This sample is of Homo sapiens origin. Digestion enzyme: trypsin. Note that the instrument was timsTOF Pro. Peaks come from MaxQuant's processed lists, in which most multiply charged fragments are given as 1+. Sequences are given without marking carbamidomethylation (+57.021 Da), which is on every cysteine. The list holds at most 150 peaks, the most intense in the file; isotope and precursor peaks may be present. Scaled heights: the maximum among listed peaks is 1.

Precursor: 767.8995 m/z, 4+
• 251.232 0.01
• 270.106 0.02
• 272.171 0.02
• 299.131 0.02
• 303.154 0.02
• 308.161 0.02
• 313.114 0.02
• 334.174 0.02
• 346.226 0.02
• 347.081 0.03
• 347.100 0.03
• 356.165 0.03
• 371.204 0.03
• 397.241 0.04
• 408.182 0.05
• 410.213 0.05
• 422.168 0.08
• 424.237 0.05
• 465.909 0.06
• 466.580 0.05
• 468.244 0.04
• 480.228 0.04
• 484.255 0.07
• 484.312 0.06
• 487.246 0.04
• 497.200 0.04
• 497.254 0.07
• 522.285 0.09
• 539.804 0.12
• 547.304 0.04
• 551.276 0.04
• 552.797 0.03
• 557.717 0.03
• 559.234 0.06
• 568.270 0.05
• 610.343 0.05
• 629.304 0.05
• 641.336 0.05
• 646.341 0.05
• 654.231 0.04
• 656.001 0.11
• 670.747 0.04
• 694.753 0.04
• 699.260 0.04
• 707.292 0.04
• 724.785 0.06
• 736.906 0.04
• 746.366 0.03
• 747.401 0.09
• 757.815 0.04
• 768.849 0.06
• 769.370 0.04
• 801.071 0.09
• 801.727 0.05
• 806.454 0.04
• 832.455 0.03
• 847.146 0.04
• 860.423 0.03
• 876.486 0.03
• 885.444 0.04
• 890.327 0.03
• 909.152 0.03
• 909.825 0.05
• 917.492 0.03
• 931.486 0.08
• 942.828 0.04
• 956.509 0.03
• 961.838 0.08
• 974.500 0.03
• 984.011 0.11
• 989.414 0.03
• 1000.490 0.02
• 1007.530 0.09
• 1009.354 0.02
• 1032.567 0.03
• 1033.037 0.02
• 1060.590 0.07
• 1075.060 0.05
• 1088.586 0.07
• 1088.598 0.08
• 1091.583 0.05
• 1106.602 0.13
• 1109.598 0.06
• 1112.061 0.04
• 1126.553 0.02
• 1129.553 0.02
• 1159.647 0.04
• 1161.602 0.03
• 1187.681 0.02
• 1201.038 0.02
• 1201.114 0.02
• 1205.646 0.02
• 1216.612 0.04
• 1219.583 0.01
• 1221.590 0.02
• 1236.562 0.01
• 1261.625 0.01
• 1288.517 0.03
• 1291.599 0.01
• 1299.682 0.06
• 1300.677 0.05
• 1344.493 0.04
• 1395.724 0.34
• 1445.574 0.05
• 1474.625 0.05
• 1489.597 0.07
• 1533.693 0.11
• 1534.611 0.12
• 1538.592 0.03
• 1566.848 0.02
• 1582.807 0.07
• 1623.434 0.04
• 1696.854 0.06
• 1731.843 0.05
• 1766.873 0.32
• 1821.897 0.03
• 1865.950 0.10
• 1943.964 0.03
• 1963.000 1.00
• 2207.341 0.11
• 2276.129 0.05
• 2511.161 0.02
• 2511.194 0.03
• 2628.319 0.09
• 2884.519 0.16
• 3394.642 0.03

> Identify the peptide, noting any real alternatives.
GQGTVLLHNSVPVADGQPHEVSVHINAHR
Chance of being right: 99%

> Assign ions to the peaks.
1963.000 = y18, 1395.724 = y12, 1766.873 = y16, 1106.602 = b11, 1865.950 = y17, 1007.530 = b10, 747.401 = y6, 961.838 = y27+++, 1088.586 = b11-H2O, 497.254 = y4, 465.909 = y12+++, 568.270 = internal PVADGQ, 610.343 = y5, 641.336 = y11-NH3++, 1075.060 = y20++, 1112.061 = b22++, 806.454 = b8, 942.828 = y26+++, 480.228 = y4-NH3, 909.152 = y25+++, 1161.602 = y10, 1032.567 = y9, 1221.590 = b24-NH3++

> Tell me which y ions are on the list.
y4, y5, y6, y9, y10, y12, y16, y17, y18, y20, y25, y26 and y27.

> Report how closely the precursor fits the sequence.
Calculated m/z: 767.8998; error: -0.4 ppm.

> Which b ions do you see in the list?
b8, b10, b11 and b22.